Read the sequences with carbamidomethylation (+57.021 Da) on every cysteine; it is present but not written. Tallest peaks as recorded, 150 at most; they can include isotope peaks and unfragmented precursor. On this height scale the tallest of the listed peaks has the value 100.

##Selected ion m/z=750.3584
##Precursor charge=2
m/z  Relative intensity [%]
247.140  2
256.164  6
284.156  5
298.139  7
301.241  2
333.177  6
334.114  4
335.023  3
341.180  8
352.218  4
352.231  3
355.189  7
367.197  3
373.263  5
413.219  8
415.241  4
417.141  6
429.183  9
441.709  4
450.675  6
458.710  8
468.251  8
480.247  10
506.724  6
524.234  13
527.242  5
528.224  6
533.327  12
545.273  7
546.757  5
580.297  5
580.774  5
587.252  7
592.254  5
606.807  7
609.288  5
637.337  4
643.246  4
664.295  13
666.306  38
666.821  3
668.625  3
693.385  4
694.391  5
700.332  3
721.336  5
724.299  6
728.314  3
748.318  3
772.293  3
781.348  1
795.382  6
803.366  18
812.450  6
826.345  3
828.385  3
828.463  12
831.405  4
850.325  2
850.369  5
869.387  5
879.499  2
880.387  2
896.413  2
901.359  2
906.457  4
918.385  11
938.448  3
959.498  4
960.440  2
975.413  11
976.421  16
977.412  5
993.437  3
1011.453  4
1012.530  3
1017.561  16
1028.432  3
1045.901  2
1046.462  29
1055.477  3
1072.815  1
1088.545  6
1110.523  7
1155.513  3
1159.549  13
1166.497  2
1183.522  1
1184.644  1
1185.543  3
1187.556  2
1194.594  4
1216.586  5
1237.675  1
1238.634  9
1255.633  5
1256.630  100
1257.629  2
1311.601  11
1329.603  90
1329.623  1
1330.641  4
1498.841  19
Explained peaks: 256.164 (a3), 284.156 (b3), 333.177 (y3), 341.180 (b4), 480.247 (y4), 527.242 (int. P[+15.9949]GLAGD), 592.254 (y5-NH3), 609.288 (y5), 666.306 (y6), 803.366 (y7), 901.359 (y8-NH3), 918.385 (y8), 975.413 (y9), 1028.432 (y10-H2O), 1046.462 (y10), 1159.549 (y11), 1311.601 (y13-H2O), 1329.603 (y13)
Sequences that fit:
- GLP[+15.9949]GLAGDHGEFGEK (fairly high)
Modifications: oxidation on P3; Precursor mass error: -2.0 ppm; Intensity explained: 35%; Backbone bonds with an ion: 11 of 14; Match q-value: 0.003; Observed mass: 1498.702 Da; Residues whose order the peaks leave open: G1-L2, G13-K15

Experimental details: In terms of species, the sample is from Homo sapiens. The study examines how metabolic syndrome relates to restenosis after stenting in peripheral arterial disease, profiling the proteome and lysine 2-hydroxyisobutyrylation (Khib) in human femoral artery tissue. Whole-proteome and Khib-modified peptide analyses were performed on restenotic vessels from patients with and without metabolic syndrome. The proteins underwent trypsin digestion. These spectra were measured on timsTOF Pro. The peak lists were processed by MaxQuant, which moves fragments of known charge to their 1+ m/z.